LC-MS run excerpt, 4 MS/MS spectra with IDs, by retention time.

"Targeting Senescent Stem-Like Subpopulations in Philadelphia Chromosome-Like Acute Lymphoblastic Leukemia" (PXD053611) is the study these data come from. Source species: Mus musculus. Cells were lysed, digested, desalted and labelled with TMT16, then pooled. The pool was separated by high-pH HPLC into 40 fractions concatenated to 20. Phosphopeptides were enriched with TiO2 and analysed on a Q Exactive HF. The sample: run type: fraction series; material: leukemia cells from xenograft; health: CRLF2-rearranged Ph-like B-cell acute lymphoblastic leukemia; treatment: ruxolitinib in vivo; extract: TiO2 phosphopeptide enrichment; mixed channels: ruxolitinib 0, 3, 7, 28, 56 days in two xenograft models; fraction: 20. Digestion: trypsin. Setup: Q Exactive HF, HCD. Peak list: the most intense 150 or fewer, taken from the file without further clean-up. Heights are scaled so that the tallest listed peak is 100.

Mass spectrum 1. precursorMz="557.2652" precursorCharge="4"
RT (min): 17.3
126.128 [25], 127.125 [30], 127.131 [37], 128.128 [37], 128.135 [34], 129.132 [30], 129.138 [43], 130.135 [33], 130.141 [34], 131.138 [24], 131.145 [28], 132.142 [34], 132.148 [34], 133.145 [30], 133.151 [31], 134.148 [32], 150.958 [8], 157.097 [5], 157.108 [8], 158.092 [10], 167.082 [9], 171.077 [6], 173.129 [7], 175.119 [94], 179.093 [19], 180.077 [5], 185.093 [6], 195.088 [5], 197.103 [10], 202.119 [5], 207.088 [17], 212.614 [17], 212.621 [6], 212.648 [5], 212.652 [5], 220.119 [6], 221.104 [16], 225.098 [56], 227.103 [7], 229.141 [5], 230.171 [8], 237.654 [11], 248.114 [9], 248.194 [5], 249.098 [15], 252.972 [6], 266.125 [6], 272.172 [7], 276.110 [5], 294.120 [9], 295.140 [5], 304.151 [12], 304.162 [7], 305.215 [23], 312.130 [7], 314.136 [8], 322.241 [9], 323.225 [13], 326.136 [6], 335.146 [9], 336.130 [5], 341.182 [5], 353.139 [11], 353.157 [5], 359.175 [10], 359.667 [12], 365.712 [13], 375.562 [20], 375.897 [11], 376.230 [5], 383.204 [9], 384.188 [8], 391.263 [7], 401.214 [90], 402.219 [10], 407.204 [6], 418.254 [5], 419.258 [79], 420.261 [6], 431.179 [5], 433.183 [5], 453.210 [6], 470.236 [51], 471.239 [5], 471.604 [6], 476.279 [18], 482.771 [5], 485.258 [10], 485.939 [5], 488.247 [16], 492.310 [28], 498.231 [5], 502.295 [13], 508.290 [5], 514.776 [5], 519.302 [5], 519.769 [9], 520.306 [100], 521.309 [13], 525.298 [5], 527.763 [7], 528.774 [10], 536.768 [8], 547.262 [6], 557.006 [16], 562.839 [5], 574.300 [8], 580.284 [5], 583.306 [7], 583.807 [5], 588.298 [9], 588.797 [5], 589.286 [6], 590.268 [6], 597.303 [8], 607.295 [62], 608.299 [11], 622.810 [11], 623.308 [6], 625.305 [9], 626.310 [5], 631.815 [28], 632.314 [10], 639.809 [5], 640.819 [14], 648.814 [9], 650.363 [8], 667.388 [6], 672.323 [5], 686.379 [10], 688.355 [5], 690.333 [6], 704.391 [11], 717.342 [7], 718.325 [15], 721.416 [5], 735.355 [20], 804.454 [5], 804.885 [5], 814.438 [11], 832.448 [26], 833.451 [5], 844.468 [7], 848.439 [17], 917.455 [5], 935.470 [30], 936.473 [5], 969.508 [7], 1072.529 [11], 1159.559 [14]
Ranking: {"(+304.21)-NTPSQHSHSIQHS(+79.97)PER": "almost certain, 99%"}
Chemical formula: C83[13C]7H142N29[15N]2O33P; Share of listed intensity explained: 74%
Ions assigned: 520.306 b2+, 175.119 y1+, 401.214 y3+, 419.258 b1+, 607.295 y5-H3PO4+, 225.098 int. HS, 470.236 y4-H3PO4+, 129.138 tag reporter, 127.131 tag reporter, 128.128 tag reporter, 132.148 tag reporter, 130.141 tag reporter, 132.142 tag reporter, 128.135 tag reporter, 130.135 tag reporter, 134.148 tag reporter, 133.151 tag reporter, 935.470 y8-H3PO4+, 133.145 tag reporter, 127.125 tag reporter, 129.132 tag reporter, 631.815 b9-H2O++, 131.145 tag reporter, 492.310 a2+, 832.448 b5+, 126.128 tag reporter, 131.138 tag reporter, 305.215 intact tag, 735.355 y6-H3PO4+, 207.088 int. HS-H2O, 848.439 y7-H3PO4+, 640.819 b9++, 1159.559 y10-H3PO4+, 502.295 b2-H2O+, 521.309 b2+ M+1, 304.151 y5-H3PO4++, 353.139 y5++, 704.391 b4+, 814.438 b5-H2O+, 608.299 y5-H3PO4+ M+1, 1072.529 y9-H3PO4+, 528.774 b7++, 158.092 y1-NH3+, 632.314 b9-H2O++ M+1, 197.103 int. HS-CO, 485.258 b6++, 402.219 y3+ M+1, 686.379 b4-H2O+, 383.204 y3-H2O+, 294.120 int. SHS-H2O, 519.769 b7-H2O++, 648.814 y11-H3PO4++, 335.146 int. SQH-H2O, 167.082 int. PS-H2O, 588.298 b8-H2O++, 157.108 y1-H2O+, 536.768 y9-H3PO4++, 597.303 b8++, 384.188 y3-NH3+, 312.130 int. SHS, 227.103 int. PE, 391.263 a1+, 304.162 y2+, 969.508 b6+, 420.261 b1+ M+1, 185.093 int. PS, 266.125 int. QH, 157.097 int. PS-CO, 936.473 y8-H3PO4+ M+1, 471.239 y4-H3PO4+ M+1, 688.355 b10-H2O++, 804.885 y14-H3PO4++, 804.454 a5+, 833.451 b5+ M+1, 588.797 b8-H2O++ M+1, 580.284 y10-H3PO4++, 353.157 int. SQH

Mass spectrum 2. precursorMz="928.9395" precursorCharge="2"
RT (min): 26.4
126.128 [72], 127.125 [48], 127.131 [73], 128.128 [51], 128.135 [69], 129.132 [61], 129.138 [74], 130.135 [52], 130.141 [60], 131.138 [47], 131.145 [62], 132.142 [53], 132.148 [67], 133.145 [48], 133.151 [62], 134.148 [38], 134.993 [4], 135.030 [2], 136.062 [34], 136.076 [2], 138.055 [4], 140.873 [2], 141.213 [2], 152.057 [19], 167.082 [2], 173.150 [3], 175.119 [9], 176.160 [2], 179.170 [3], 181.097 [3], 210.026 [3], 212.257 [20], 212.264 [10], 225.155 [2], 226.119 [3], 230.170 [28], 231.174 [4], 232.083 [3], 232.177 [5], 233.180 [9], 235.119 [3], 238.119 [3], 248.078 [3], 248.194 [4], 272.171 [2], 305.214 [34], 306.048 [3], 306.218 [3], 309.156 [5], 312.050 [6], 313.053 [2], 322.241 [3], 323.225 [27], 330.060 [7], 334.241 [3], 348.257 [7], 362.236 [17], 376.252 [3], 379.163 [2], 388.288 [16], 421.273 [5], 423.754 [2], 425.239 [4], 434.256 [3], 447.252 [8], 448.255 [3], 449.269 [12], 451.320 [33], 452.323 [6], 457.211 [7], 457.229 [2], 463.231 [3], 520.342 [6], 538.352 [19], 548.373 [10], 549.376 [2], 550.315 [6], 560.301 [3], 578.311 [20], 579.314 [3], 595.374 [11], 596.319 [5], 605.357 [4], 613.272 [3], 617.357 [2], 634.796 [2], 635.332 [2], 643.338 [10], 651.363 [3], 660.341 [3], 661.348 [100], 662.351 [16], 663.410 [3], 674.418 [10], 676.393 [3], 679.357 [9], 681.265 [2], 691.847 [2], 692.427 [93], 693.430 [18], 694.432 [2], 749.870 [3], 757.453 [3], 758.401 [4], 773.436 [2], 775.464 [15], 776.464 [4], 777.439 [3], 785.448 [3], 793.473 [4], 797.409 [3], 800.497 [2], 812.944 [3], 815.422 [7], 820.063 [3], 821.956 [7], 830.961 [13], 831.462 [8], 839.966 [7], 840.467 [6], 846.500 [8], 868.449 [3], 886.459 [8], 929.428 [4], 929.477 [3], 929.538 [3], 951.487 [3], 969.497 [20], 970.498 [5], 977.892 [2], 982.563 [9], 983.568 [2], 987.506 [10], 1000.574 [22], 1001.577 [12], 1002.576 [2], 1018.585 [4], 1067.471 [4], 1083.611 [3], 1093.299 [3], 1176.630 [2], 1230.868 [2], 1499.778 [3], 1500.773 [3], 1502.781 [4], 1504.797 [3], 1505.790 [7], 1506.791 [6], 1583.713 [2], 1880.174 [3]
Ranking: {"(+304.21)-GSET(+79.97)PGAT(+79.97)PGSK(+304.21)": "almost certain, 99%"}
Chemical formula: C60[13C]14H125N15[15N]4O31P2; Share of listed intensity explained: 73%
Ions assigned: 661.348 b4-H3PO4+, 692.427 y4+, 129.138 tag reporter, 127.131 tag reporter, 126.128 tag reporter, 128.135 tag reporter, 132.148 tag reporter, 131.145 tag reporter, 133.151 tag reporter, 129.132 tag reporter, 130.141 tag reporter, 132.142 tag reporter, 130.135 tag reporter, 128.128 tag reporter, 127.125 tag reporter, 133.145 tag reporter, 131.138 tag reporter, 134.148 tag reporter, 305.214 intact tag, 451.320 y1+, 1000.574 y8-H3PO4+, 578.311 b3+, 538.352 y2+, 693.430 y4+ M+1, 362.236 b1+, 662.351 b4-H3PO4+ M+1, 775.464 y5-H3PO4+, 449.269 b2+, 1001.577 y8-H3PO4+ M+1, 595.374 y3+, 674.418 y4-H2O+, 846.500 y6-H3PO4+, 886.459 b7-H3PO4+, 815.422 b6-H3PO4+, 550.315 a3+, 520.342 y2-H2O+, 452.323 y1+ M+1, 421.273 a2+, 776.464 y5-H3PO4+ M+1, 1067.471 b8-H3PO4+, 758.401 b5-H3PO4+, 306.218 intact tag M+1, 560.301 b3-H2O+, 334.241 a1+, 226.119 int. PGA, 579.314 b3+ M+1, 694.432 y4+ M+2, 423.754 y6-H3PO4++, 1002.576 y8-H3PO4+ M+2

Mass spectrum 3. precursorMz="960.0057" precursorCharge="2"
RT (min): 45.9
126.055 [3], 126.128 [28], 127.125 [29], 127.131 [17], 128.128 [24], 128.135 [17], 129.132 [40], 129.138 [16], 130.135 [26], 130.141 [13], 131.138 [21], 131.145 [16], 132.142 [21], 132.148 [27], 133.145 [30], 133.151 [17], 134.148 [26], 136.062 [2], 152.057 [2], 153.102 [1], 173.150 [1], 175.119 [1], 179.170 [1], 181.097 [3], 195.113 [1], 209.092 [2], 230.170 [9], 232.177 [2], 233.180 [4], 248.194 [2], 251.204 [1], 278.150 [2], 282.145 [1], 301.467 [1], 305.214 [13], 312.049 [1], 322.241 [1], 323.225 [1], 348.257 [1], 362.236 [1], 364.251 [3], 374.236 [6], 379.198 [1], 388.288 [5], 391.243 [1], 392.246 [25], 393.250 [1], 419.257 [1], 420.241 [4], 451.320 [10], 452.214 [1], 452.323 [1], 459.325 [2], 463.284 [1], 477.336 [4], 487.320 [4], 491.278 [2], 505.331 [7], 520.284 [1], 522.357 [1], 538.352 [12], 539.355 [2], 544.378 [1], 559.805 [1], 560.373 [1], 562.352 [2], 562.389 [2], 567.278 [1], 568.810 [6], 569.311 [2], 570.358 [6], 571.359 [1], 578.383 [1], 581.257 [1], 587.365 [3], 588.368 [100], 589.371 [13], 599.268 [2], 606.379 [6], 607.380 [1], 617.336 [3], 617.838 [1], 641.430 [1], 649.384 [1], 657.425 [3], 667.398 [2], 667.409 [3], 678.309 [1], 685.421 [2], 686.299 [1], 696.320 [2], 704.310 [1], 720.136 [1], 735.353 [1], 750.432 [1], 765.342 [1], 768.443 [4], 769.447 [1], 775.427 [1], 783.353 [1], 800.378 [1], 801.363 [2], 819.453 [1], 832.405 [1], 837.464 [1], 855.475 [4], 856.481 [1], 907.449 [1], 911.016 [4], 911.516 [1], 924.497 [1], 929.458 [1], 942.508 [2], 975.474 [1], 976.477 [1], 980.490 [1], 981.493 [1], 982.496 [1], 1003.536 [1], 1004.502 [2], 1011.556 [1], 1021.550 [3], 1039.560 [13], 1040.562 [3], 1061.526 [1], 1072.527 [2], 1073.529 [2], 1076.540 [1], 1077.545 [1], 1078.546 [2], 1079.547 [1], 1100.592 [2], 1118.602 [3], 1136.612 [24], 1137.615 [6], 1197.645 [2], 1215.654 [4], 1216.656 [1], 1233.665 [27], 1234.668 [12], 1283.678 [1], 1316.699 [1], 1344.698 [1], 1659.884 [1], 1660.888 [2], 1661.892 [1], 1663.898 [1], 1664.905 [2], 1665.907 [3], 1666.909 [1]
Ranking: {"(+304.21)-SLT(+79.97)PPPSSTESK(+304.21)": "almost certain, 99%"}
Chemical formula: C68[13C]14H138N15[15N]4O30P; Share of listed intensity explained: 83%
Ions assigned: 588.368 b3-H3PO4+, 129.132 tag reporter, 133.145 tag reporter, 127.125 tag reporter, 126.128 tag reporter, 1233.665 y9+, 132.148 tag reporter, 130.135 tag reporter, 134.148 tag reporter, 392.246 b1+, 128.128 tag reporter, 1136.612 y8+, 131.138 tag reporter, 132.142 tag reporter, 128.135 tag reporter, 133.151 tag reporter, 127.131 tag reporter, 131.145 tag reporter, 129.138 tag reporter, 589.371 b3-H3PO4+ M+1, 130.141 tag reporter, 1039.560 y7+, 305.214 intact tag, 538.352 y2+, 1234.668 y9+ M+1, 451.320 y1+, 505.331 b2+, 1137.615 y8+ M+1, 568.810 y8++, 477.336 a2+, 768.443 y4+, 487.320 b2-H2O+, 911.016 prec-H3PO4++, 1215.654 y9-H2O+, 855.475 y5+, 1118.602 y8-H2O+, 1040.562 y7+ M+1, 364.251 a1+, 617.336 y9++, 1021.550 y7-H2O+, 942.508 y6+, 667.398 y3+, 685.421 b4-H3PO4+, 569.311 y8++ M+1, 539.355 y2+ M+1, 599.268 int. PPSSTE, 856.481 y5+ M+1, 195.113 int. PP, 911.516 prec-H3PO4++ M+1, 559.805 y8-H2O++, 1316.699 y10-H3PO4+, 617.838 y9++ M+1, 1216.656 y9-H2O+ M+1, 452.323 y1+ M+1, 393.250 b1+ M+1, 649.384 y3-H2O+, 1283.678 b10-H3PO4+, 520.284 y7++, 924.497 y6-H2O+, 379.198 int. PPPS, 282.145 int. PPS, 837.464 y5-H2O+, 750.432 y4-H2O+, 769.447 y4+ M+1, 567.278 int. PPPSST

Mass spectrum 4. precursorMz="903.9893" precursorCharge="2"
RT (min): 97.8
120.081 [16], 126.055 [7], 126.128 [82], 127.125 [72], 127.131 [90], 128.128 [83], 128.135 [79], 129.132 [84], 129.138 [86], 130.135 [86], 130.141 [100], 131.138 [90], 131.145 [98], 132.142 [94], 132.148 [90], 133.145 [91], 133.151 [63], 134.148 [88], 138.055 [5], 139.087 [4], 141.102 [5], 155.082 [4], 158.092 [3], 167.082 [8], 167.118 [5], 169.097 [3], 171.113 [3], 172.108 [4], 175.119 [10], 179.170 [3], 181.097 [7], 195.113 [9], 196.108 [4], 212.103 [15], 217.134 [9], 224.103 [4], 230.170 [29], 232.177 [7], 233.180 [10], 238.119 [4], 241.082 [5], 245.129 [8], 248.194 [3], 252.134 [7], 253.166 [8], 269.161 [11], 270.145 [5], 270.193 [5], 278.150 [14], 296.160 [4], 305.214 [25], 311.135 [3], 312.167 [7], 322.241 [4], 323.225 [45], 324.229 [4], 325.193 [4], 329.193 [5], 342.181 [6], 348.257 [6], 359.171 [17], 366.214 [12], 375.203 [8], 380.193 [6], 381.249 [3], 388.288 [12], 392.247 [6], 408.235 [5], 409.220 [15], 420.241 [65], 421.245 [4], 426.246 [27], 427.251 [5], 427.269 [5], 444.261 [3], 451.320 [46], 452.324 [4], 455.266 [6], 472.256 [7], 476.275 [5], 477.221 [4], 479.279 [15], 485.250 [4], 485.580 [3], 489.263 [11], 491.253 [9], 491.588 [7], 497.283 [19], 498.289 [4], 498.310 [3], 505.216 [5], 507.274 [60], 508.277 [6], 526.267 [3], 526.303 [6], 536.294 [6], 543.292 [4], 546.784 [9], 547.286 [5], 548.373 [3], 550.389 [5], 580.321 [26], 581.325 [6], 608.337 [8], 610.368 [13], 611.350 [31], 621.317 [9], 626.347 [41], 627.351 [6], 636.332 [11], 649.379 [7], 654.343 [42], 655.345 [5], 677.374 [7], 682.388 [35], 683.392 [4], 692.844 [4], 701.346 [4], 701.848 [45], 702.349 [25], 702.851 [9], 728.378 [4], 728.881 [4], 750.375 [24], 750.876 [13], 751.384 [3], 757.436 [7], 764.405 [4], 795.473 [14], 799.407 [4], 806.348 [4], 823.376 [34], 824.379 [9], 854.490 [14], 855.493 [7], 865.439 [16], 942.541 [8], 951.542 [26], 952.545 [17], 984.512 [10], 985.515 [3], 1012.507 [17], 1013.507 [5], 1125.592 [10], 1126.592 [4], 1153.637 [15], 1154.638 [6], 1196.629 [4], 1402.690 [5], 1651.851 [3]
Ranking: {"(+304.21)-DSFPNFLAC(+57.02)K(+304.21)": "almost certain, 99%"}
Chemical formula: C70[13C]14H129N15[15N]4O22S; Share of listed intensity explained: 69%
Ions assigned: 130.141 tag reporter, 131.145 tag reporter, 132.142 tag reporter, 133.145 tag reporter, 131.138 tag reporter, 127.131 tag reporter, 132.148 tag reporter, 134.148 tag reporter, 129.138 tag reporter, 130.135 tag reporter, 129.132 tag reporter, 128.128 tag reporter, 126.128 tag reporter, 128.135 tag reporter, 127.125 tag reporter, 420.241 b1+, 133.151 tag reporter, 507.274 b2+, 451.320 y1+, 654.343 b3+, 626.347 a3+, 682.388 y3+, 611.350 y2+, 305.214 intact tag, 359.171 int. FPN, 1012.507 b6+, 865.439 b5+, 120.081 F immonium, 1153.637 y7+, 479.279 a2+, 795.473 y4+, 636.332 b3-H2O+, 489.263 b2-H2O+, 984.512 a6+, 1125.592 b7+, 942.541 y5+, 375.203 int. NFL, 472.256 int. PNFL, 508.277 b2+ M+1, 1154.638 y7+ M+1, 392.247 a1+, 627.351 a3+ M+1, 655.345 b3+ M+1, 1013.507 b6+ M+1, 1196.629 b8+, 1126.592 b7+ M+1, 683.392 y3+ M+1, 543.292 int. PNFLA, 421.245 b1+ M+1, 452.324 y1+ M+1, 985.515 a6+ M+1